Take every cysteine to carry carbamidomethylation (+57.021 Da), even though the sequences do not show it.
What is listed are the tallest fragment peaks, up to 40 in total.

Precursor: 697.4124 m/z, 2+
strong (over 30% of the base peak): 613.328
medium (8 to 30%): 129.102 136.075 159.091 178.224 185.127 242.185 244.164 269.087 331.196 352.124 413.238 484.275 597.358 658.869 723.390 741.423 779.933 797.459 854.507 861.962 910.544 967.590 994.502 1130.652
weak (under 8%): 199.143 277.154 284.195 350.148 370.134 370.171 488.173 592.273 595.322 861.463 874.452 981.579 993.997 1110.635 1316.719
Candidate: ALVEALVPGQLAGR 0.90
Modified residues: none
Molecular formula: C62H108N18O18
Error: +1.0 ppm
Matched intensity: 17%
Cleavages seen: 5 of 13
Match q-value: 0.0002
Neutral mass: 1392.810 Da
Stretches of unproven order: A1-L2, V7-R14
Annotation: 185.127 -> b2; 284.195 -> b3; 413.238 -> b4; 484.275 -> b5; 597.358 -> b6; 797.459 -> y8; 910.544 -> y9; 981.579 -> y10

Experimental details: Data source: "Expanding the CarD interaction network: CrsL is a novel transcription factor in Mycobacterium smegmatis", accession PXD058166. Sample from Mycolicibacterium smegmatis. FLAG pull-downs were used to find interaction partners of the essential transcription factor CarD and of ApeB in Mycobacterium smegmatis. Eluates from CarD-FLAG, ApeB-FLAG and untagged wild-type strains were analysed at exponential and stationary growth phase, one run each. Sample conditions: material: cells; genotype: wild type (untagged); time: stationary phase (24 h); medium: Middlebrook 7H9 with 0.2% glycerol and 0.05% Tween 80; extract: anti-FLAG immunoprecipitation eluate. Enzyme: trypsin. Data were collected with HCD fragmentation on Orbitrap Fusion Lumos.